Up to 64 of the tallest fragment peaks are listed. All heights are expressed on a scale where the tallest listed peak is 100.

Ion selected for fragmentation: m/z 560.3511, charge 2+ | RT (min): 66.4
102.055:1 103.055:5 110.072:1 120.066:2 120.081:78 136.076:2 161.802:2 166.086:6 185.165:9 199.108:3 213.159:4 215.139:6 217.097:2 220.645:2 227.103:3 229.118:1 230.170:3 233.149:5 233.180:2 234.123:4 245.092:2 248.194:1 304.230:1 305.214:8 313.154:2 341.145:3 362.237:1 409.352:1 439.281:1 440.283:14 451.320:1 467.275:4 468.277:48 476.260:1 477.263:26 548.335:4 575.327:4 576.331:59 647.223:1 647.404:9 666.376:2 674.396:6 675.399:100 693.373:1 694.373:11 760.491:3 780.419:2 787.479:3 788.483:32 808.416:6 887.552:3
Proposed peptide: [+304.2071]-GDVVIVLT
Confidence: firm
Lower-ranked matches: none close
PTMs: a TMTpro tag on the N-terminus
Calculated monoisotopic mass: 1118.6872 Da
Precursor error: +0.4 ppm
Intensity explained: 54%
Bond coverage: 7 of 7
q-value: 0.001
Organism: Homo sapiens
Order not shown by the fragments: none
Peak assignments: b4 (675.399); b3 (576.331); b5 (788.483); b2 (477.263); a4 (647.404); int VI-CO (185.165); tag ion (305.214); y2-H2O (215.139); y2 (233.149); int VI (213.159); a3 (548.335); a5 (760.491); b6 (887.552); y1 (120.066); y1-H2O (102.055); b1 (362.237)

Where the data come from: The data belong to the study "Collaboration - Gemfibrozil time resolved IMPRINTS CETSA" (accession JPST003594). The sample was sourced from Homo sapiens. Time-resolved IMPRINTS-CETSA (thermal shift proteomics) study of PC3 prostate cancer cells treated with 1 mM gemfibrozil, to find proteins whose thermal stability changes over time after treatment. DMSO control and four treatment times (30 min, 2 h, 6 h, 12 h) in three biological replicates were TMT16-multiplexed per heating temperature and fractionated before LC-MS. Recorded for this sample: strain: PC3; fraction: 8. The proteins had been digested by trypsin. The instrument was Q Exactive, and the fragmentation method was HCD.